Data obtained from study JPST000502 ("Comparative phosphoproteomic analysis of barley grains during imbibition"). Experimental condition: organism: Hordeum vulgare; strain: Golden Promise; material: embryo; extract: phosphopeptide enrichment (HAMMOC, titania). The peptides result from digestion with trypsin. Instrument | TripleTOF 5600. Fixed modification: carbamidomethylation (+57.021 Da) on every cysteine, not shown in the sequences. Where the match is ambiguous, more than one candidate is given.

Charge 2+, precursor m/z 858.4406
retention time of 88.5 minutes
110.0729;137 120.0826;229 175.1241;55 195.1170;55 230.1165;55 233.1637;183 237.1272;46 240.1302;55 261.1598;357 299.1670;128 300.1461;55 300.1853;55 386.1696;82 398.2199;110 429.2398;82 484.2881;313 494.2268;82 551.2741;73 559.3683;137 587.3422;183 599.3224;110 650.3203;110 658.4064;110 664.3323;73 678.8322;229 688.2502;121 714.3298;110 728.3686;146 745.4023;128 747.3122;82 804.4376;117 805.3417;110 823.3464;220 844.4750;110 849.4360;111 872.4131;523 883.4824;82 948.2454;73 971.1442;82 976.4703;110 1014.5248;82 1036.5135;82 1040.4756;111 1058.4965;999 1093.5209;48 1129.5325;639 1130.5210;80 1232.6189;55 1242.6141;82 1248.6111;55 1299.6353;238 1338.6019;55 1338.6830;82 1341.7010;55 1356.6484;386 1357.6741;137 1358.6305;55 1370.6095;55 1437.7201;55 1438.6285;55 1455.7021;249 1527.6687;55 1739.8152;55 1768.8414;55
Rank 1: LFVGGLAWGTDDHSLK [high]
Mods: none
Chemical formula: C79H118N20O23
Bond coverage: 9 of 15
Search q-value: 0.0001
Peak identities: 110.0729 is immonium H, 120.0826 is immonium F, 233.1637 is a2, 261.1598 is b2, 484.2881 is y4, 599.3224 is y5, 650.3203 is y12^2+, 678.8322 is y13^2+, 728.3686 is y14^2+, 844.4750 is b8, 849.4360 is parent-H2O^2+, 872.4131 is y8, 883.4824 is b9-H2O, 1040.4756 is y9-H2O, 1058.4965 is y9, 1129.5325 is y10, 1242.6141 is y11, 1299.6353 is y12, 1356.6484 is y13, 1437.7201 is y14-H2O